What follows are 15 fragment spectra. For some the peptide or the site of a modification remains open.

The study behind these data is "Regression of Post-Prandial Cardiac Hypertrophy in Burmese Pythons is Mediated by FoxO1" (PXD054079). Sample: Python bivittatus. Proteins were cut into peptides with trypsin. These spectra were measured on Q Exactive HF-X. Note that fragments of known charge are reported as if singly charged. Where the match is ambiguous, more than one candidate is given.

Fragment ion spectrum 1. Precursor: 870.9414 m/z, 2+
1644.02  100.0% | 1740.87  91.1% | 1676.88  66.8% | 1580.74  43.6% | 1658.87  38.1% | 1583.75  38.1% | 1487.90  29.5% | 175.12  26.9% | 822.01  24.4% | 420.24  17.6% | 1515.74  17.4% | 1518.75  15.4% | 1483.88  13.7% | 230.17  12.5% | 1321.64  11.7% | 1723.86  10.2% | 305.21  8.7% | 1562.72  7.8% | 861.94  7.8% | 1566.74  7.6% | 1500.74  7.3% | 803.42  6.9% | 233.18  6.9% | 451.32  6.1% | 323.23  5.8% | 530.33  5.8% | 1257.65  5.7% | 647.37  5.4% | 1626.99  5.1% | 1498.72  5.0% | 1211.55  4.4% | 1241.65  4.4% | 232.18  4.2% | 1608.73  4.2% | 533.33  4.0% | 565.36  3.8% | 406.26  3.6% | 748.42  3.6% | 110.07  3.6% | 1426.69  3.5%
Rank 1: [TMTpro]-DLNTGM[Dioxidation]NEILER (0.40)
Fragment ions:
m/z 175.12: y1
m/z 530.33: y4
m/z 1321.64: y11
m/z 420.24: b1
m/z 533.33: b2
m/z 647.37: b3
m/z 748.42: b4
m/z 1211.55: b8
m/z 861.94: p-H2O²⁺
m/z 1740.87: p
m/z 305.21: intact tag

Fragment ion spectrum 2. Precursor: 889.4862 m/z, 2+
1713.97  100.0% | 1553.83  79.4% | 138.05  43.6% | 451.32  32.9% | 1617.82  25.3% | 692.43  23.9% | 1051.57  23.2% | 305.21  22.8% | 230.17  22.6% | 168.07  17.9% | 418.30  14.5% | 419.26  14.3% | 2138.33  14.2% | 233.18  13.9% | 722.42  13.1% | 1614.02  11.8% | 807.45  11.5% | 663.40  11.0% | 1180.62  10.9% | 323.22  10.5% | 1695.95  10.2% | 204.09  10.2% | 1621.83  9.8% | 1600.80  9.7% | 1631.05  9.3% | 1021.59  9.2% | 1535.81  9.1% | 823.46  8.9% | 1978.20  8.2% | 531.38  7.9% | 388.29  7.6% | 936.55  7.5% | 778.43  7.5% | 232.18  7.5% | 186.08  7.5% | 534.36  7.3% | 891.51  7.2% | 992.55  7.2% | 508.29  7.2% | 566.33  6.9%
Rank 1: NAGSGALSVTIDGPSK[TMTpro] (0.80)
Fragment ions:
m/z 451.32: y1
m/z 692.43: y4
m/z 807.45: y5
m/z 1021.59: y7
m/z 823.46: y15-H2O²⁺
m/z 305.21: intact tag

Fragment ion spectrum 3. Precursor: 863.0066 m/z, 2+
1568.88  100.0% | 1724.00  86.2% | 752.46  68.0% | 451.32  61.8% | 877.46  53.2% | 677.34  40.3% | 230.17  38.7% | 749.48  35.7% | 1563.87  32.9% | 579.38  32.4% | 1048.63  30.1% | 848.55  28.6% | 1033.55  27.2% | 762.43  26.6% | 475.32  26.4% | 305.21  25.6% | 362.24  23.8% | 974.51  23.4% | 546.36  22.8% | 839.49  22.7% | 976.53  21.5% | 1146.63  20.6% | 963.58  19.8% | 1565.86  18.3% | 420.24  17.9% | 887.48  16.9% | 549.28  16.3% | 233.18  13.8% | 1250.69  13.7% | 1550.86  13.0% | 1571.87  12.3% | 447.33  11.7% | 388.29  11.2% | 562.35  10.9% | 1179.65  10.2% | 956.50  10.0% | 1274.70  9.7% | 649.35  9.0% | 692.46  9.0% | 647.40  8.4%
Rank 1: [TMTpro]-GIATN[Deamidated]DVGIQK[TMTpro] (0.99)
Modified residues: a TMTpro tag on the N-terminus, deamidation on N5 and a TMTpro tag on K11
Precursor error: +1.2 ppm
Bonds covered: 10 of 10
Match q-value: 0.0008
Protein match: Electron transfer flavoprotein-ubiquinone oxidoreductase (ETFDH, A0A9F2R5J8)
Position in protein: 215-225
Order taken from the database: none
Fragment ions:
m/z 451.32: y1
m/z 579.38: y2
m/z 692.46: y3
m/z 749.48: y4
m/z 848.55: y5
m/z 963.58: y6
m/z 1179.65: y8
m/z 1250.69: y9
m/z 362.24: b1
m/z 475.32: b2
m/z 546.36: b3
m/z 647.40: b4
m/z 762.43: b5
m/z 877.46: b6
m/z 976.53: b7
m/z 1033.55: b8
m/z 1146.63: b9
m/z 1274.70: b10
m/z 562.35: y2-NH3
m/z 447.33: a2
m/z 305.21: intact tag

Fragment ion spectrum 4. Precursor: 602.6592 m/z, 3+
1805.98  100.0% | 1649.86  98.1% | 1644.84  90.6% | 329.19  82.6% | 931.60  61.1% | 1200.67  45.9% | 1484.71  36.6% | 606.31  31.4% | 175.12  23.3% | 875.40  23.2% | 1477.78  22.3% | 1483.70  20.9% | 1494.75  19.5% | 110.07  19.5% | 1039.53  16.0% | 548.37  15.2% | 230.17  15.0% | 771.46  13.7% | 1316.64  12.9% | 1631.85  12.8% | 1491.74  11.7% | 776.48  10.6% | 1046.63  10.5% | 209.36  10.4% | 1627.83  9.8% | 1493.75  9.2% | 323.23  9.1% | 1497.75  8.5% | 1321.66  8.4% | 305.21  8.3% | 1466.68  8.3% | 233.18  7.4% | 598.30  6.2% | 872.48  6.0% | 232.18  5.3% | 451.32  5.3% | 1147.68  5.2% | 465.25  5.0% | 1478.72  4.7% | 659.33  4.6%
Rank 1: [TMTpro]-GEDGP[Oxidation]K[TMTpro]GPDGPR (0.30)
Fragment ions:
m/z 175.12: y1
m/z 329.19: y3
m/z 598.30: y6
m/z 1200.67: y9
m/z 606.31: b3
m/z 1477.78: b9
m/z 1631.85: b11
m/z 872.48: internal-P[Oxidation]K[TMTpro]GPDG
m/z 305.21: intact tag

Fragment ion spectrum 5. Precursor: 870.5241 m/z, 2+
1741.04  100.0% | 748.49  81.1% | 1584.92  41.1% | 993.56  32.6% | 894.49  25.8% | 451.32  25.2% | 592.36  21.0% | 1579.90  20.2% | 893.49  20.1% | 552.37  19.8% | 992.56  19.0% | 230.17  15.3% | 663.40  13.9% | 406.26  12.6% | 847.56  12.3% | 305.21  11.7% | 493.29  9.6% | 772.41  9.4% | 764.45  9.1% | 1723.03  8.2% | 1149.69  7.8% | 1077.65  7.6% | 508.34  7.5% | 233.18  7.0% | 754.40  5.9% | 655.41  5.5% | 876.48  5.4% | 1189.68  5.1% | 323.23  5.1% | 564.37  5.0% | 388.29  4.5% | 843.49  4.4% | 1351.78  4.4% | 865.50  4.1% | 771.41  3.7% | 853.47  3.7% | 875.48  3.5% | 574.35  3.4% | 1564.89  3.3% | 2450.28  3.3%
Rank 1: [TMTpro]-TSVATEVPVTK[TMTpro] (0.99)
Modified residues: a TMTpro tag on the N-terminus and a TMTpro tag on K11
Precursor error: +0.6 ppm
Bonds covered: 9 of 10
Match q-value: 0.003
Protein match: Titin (TTN, A0A9F5I8Y1)
Position in protein: 20897-20907
Order taken from the database: P8-V9
Fragment ions:
m/z 451.32: y1
m/z 552.37: y2
m/z 748.49: y4
m/z 847.56: y5
m/z 1077.65: y7
m/z 406.26: b1
m/z 493.29: b2
m/z 592.36: b3
m/z 663.40: b4
m/z 764.45: b5
m/z 893.49: b6
m/z 992.56: b7
m/z 574.35: b3-H2O
m/z 875.48: b6-H2O
m/z 564.37: a3
m/z 865.50: a6
m/z 305.21: intact tag

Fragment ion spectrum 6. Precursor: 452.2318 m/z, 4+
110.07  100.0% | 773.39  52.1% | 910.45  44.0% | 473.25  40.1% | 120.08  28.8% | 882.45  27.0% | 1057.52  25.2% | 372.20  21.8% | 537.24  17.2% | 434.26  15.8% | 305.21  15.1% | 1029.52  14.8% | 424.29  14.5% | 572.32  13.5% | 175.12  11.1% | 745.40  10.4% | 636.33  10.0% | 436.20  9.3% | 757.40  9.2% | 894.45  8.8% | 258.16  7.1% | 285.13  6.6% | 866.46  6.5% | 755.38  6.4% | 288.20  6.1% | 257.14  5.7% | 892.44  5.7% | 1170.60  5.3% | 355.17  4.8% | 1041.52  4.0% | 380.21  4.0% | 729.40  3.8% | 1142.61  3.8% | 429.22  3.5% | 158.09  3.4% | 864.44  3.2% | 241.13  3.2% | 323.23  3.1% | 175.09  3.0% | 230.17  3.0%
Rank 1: [TMTpro]-EW[Oxidation]HHFLVTNM[Oxidation]R (0.70)
Fragment ions:
m/z 175.12: y1
m/z 436.20: y3
m/z 537.24: y4
m/z 434.26: b1
m/z 636.33: b2
m/z 773.39: b3
m/z 910.45: b4
m/z 1057.52: b5
m/z 1170.60: b6
m/z 158.09: y1-NH3
m/z 258.16: y2-CH4SO
m/z 372.20: y3-CH4SO
m/z 473.25: y4-CH4SO
m/z 572.32: y5-CH4SO
m/z 755.38: b3-H2O
m/z 892.44: b4-H2O
m/z 745.40: a3
m/z 882.45: a4
m/z 1029.52: a5
m/z 1142.61: a6
m/z 257.14: internal-HF-CO
m/z 285.13: internal-HF
m/z 110.07: imm(H)
m/z 120.08: imm(F)
m/z 305.21: intact tag

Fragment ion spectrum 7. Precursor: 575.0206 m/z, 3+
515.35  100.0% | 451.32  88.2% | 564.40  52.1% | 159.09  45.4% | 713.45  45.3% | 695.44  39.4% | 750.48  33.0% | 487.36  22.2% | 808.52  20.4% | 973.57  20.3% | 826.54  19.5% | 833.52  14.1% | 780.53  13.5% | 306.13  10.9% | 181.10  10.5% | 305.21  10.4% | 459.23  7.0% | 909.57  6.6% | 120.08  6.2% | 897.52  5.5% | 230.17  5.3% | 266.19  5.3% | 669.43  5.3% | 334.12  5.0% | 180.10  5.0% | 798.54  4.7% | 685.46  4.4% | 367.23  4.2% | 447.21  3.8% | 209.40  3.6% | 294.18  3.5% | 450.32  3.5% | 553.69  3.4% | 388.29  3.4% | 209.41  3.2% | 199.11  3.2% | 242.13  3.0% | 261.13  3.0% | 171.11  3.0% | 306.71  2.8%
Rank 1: [TMTpro]-PIPTIM[Oxidation]WLK[TMTpro] (0.99)
Modified residues: a TMTpro tag on the N-terminus, oxidation on M6 and a TMTpro tag on K9
Precursor error: +0.0 ppm
Bonds covered: 6 of 8
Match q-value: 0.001
Protein match: Titin (TTN, A0A9F5I8Y1)
Position in protein: 22947-22955
Order taken from the database: P1-I2, P3-T4
Fragment ions:
m/z 451.32: y1
m/z 564.40: y2
m/z 750.48: y3
m/z 897.52: y4
m/z 515.35: b2
m/z 713.45: b4
m/z 826.54: b5
m/z 973.57: b6
m/z 367.23: y3-NH3²⁺
m/z 833.52: y4-CH4SO
m/z 695.44: b4-H2O
m/z 808.52: b5-H2O
m/z 909.57: b6-CH4SO
m/z 487.36: a2
m/z 685.46: a4
m/z 798.54: a5
m/z 553.69: p-CH4SO³⁺
m/z 171.11: internal-PT-CO
m/z 181.10: internal-PT-H2O
m/z 199.11: internal-PT
m/z 261.13: internal-IM[Oxidation]
m/z 306.13: internal-M[Oxidation]W-CO
m/z 334.12: internal-M[Oxidation]W
m/z 447.21: internal-IM[Oxidation]W
m/z 459.23: internal-PTIM[Oxidation]
m/z 159.09: imm(W)
m/z 305.21: intact tag

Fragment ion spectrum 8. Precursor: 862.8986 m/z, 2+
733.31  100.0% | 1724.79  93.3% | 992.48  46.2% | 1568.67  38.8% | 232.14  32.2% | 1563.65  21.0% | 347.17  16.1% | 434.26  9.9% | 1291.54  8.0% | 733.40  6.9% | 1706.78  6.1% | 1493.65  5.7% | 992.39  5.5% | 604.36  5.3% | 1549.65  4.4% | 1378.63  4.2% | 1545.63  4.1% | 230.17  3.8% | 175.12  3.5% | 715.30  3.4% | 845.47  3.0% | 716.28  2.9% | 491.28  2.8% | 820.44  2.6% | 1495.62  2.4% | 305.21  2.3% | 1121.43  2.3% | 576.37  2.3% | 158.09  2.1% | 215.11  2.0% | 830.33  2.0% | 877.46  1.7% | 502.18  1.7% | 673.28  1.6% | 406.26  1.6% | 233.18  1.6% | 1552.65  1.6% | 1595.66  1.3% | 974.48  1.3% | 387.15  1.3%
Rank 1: [TMTpro]-EGLESGDP[Oxidation]GTDDGR (0.70)
Fragment ions:
m/z 175.12: y1
m/z 232.14: y2
m/z 347.17: y3
m/z 733.31: y7
m/z 992.39: y10
m/z 1121.43: y11
m/z 1291.54: y13
m/z 434.26: b1
m/z 491.28: b2
m/z 604.36: b3
m/z 733.40: b4
m/z 820.44: b5
m/z 877.46: b6
m/z 992.48: b7
m/z 1378.63: b11
m/z 1493.65: b12
m/z 158.09: y1-NH3
m/z 215.11: y2-NH3
m/z 715.30: y7-H2O
m/z 716.28: y7-NH3
m/z 830.33: y8-H2O
m/z 974.48: b7-H2O
m/z 406.26: a1
m/z 576.37: a3
m/z 1724.79: p
m/z 387.15: internal-DP[Oxidation]GT
m/z 502.18: internal-P[Oxidation]GTDD
m/z 305.21: intact tag

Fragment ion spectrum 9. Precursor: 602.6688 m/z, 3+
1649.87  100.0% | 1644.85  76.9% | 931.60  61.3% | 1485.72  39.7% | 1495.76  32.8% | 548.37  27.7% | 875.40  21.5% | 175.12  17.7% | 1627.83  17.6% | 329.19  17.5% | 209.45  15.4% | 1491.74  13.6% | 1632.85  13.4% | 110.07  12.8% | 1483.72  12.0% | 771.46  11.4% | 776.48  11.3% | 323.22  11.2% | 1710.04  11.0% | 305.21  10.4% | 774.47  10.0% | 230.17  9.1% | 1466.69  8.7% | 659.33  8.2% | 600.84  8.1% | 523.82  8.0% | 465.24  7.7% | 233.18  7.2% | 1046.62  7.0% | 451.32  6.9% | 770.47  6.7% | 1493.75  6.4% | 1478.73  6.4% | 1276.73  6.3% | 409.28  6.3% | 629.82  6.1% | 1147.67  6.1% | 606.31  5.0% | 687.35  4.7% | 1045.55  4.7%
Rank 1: [TMTpro]-C[Carbamidomethyl]GHTN[Deamidated]NLRPK[TMTpro] (0.99)
Modified residues: a TMTpro tag on the N-terminus, carbamidomethylation on C1, deamidation on N5 and a TMTpro tag on K10
Precursor error: -1.0 ppm
Bonds covered: 7 of 9
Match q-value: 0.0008
Protein match: Ubiquitin-ribosomal protein eL40 fusion protein (UBA52, A0A9F5J377)
Position in protein: 115-124
Order taken from the database: G2-H3, L7-R8
Fragment ions:
m/z 451.32: y1
m/z 548.37: y2
m/z 409.28: y4²⁺
m/z 931.60: y5
m/z 1046.62: y6
m/z 523.82: y6²⁺
m/z 1147.67: y7
m/z 465.24: b1
m/z 659.33: b3
m/z 875.40: b5
m/z 629.82: b8²⁺
m/z 110.07: imm(H)
m/z 305.21: intact tag

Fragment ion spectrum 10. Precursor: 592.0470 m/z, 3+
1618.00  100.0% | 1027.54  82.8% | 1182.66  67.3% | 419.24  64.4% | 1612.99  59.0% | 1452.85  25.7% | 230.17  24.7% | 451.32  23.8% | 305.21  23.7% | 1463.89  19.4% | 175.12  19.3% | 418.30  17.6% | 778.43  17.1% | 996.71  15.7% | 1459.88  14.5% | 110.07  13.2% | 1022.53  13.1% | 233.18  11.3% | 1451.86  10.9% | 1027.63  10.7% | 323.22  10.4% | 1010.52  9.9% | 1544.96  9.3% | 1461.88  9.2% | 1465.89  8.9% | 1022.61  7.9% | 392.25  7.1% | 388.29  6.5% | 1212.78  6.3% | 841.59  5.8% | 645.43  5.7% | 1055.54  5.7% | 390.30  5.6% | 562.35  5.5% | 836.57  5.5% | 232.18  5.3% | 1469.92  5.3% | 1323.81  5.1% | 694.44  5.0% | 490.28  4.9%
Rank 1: [TMTpro]-SGITN[Deamidated]LK[TMTpro]K[TMTpro] (0.55)
Fragment ions:
m/z 451.32: y1
m/z 996.71: y3
m/z 1212.78: y5
m/z 392.25: b1
m/z 562.35: b3
m/z 778.43: b5
m/z 1323.81: b7
m/z 305.21: intact tag

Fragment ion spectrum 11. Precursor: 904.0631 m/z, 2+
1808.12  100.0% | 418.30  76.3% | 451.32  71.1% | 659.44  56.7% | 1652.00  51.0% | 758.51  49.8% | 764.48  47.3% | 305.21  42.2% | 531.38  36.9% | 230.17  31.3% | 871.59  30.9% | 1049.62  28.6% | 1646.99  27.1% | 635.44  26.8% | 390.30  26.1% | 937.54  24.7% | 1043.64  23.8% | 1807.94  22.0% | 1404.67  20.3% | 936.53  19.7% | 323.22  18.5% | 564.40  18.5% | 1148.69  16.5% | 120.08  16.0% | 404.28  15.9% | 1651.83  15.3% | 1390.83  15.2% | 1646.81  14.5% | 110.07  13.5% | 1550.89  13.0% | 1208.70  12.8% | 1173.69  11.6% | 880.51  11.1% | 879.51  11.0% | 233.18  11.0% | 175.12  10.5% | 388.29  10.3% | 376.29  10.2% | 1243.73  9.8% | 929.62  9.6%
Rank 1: [TMTpro]-ILQVLGN[Deamidated]EALK[TMTpro] (0.99)
Modified residues: a TMTpro tag on the N-terminus, deamidation on N7 and a TMTpro tag on K11
Precursor error: +0.3 ppm
Bonds covered: 10 of 10
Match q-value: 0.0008
Protein match: Unconventional myosin-Ic (MYO1C, A0A9F2R652)
Position in protein: 876-886
Order taken from the database: none
Fragment ions:
m/z 451.32: y1
m/z 564.40: y2
m/z 635.44: y3
m/z 764.48: y4
m/z 879.51: y5
m/z 936.53: y6
m/z 1049.62: y7
m/z 1148.69: y8
m/z 418.30: b1
m/z 531.38: b2
m/z 659.44: b3
m/z 758.51: b4
m/z 871.59: b5
m/z 1043.64: b7
m/z 1243.73: b9
m/z 390.30: a1
m/z 305.21: intact tag
m/z 880.51: y5 iso1

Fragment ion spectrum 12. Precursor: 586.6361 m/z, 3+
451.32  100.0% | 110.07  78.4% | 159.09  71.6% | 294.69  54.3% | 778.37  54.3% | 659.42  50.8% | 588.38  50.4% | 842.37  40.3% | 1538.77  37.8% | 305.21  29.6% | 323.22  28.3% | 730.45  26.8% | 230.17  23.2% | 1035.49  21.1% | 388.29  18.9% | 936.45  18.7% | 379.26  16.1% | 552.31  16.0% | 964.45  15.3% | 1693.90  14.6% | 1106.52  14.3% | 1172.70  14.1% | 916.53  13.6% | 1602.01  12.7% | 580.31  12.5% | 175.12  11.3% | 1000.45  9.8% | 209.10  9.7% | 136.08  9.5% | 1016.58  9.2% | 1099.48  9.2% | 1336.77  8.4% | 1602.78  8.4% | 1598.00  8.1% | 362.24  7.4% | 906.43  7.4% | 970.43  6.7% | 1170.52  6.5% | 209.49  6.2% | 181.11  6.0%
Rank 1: [TMTpro]-GW[Dioxidation]M[Oxidation]DWAAHK[TMTpro] (0.90)
Modified residues: a TMTpro tag on the N-terminus, dioxidation on W2, oxidation on M3 and a TMTpro tag on K9
Precursor error: +0.7 ppm
Bonds covered: 7 of 8
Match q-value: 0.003
Protein match: Protein NDRG2 (NDRG2, A0A9F2R6K6)
Position in protein: 179-187
Order taken from the database: M3-D4
Fragment ions:
m/z 451.32: y1
m/z 588.38: y2
m/z 294.69: y2²⁺
m/z 659.42: y3
m/z 730.45: y4
m/z 916.53: y5
m/z 362.24: b1
m/z 580.31: b2
m/z 842.37: b4
m/z 1099.48: b6
m/z 1170.52: b7
m/z 778.37: b4-CH4SO
m/z 964.45: b5-CH4SO
m/z 1035.49: b6-CH4SO
m/z 1106.52: b7-CH4SO
m/z 552.31: a2
m/z 181.11: internal-AH-CO
m/z 209.10: internal-AH
m/z 110.07: imm(H)
m/z 159.09: imm(W)
m/z 305.21: intact tag

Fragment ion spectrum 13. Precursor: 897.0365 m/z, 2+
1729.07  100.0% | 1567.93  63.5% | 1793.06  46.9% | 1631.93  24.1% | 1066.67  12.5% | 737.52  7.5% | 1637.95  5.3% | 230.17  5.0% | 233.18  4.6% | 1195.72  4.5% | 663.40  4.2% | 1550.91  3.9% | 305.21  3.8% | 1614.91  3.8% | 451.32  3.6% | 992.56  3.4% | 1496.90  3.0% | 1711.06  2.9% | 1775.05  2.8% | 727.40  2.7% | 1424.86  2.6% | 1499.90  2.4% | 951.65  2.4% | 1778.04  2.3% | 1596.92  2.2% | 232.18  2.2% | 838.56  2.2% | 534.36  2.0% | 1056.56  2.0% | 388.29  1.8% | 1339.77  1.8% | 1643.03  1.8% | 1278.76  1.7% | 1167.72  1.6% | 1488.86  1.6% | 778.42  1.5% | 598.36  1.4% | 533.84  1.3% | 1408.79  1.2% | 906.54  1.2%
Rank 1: [TMTpro]-K[TMTpro]TLDEM[Oxidation]K[TMTpro] (0.90)
Modified residues: a TMTpro tag on the N-terminus, a TMTpro tag on K1, oxidation on M6 and a TMTpro tag on K7
Precursor error: -0.1 ppm
Bonds covered: 6 of 6
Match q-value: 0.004
Protein match: Myoglobin (MB, A0A9F2N9H4)
Position in protein: 51-57
Order taken from the database: none
Fragment ions:
m/z 451.32: y1
m/z 598.36: y2
m/z 727.40: y3
m/z 1056.56: y6
m/z 737.52: b1
m/z 838.56: b2
m/z 951.65: b3
m/z 1066.67: b4
m/z 533.84: b4²⁺
m/z 1195.72: b5
m/z 534.36: y2-CH4SO
m/z 663.40: y3-CH4SO
m/z 778.42: y4-CH4SO
m/z 992.56: y6-CH4SO
m/z 1278.76: b6-CH4SO
m/z 1167.72: a5
m/z 1793.06: p
m/z 305.21: intact tag

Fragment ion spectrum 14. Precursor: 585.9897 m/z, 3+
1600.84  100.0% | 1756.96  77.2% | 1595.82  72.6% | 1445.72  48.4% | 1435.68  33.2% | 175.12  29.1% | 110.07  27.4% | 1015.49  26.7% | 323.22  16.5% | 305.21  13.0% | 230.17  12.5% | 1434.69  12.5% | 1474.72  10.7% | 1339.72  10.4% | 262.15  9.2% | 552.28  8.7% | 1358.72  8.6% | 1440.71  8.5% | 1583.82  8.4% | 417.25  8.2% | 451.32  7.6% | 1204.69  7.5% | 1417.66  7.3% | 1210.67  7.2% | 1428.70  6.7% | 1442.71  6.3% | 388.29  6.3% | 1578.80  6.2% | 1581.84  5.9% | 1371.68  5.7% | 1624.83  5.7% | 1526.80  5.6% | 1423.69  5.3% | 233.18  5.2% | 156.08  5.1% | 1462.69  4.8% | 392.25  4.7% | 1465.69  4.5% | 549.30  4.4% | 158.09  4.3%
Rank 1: [TMTpro]-SC[Carbamidomethyl]PEK[TMTpro]ELER (0.70)
Fragment ions:
m/z 175.12: y1
m/z 417.25: y3
m/z 1204.69: y7
m/z 392.25: b1
m/z 552.28: b2
m/z 1210.67: b5
m/z 1339.72: b6
m/z 1581.84: b8
m/z 158.09: y1-NH3
m/z 305.21: intact tag

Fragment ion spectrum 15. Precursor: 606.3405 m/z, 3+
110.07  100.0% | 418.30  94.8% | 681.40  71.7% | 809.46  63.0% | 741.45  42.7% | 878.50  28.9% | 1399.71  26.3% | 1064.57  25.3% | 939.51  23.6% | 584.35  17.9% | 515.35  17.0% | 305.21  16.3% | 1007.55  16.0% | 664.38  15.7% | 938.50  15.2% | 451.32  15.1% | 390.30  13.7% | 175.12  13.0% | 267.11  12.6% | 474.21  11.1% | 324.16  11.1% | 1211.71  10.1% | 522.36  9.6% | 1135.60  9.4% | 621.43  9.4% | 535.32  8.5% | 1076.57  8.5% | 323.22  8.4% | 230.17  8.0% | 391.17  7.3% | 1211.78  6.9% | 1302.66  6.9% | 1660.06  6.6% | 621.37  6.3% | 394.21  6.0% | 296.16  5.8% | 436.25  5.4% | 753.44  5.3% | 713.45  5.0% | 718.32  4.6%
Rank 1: [TMTpro]-LPPEHEGAPPAQIR at M+1 (0.99)
Modified residues: a TMTpro tag on the N-terminus
Bonds covered: 9 of 13
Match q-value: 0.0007
Protein match: Microtubule-associated protein (MAP4, A0A9F5IVT9)
Position in protein: 740-753
Order taken from the database: P3-E4, P10-I13
Fragment ions:
m/z 175.12: y1
m/z 584.35: y5
m/z 681.40: y6
m/z 809.46: y8
m/z 938.50: y9
m/z 418.30: b1
m/z 515.35: b2
m/z 741.45: b4
m/z 878.50: b5
m/z 1007.55: b6
m/z 1064.57: b7
m/z 1135.60: b8
m/z 664.38: y6-NH3
m/z 390.30: a1
m/z 713.45: a4
m/z 267.11: internal-EH
m/z 324.16: internal-PPE
m/z 394.21: internal-PPAQ
m/z 110.07: imm(H)
m/z 305.21: intact tag
m/z 939.51: y9 iso1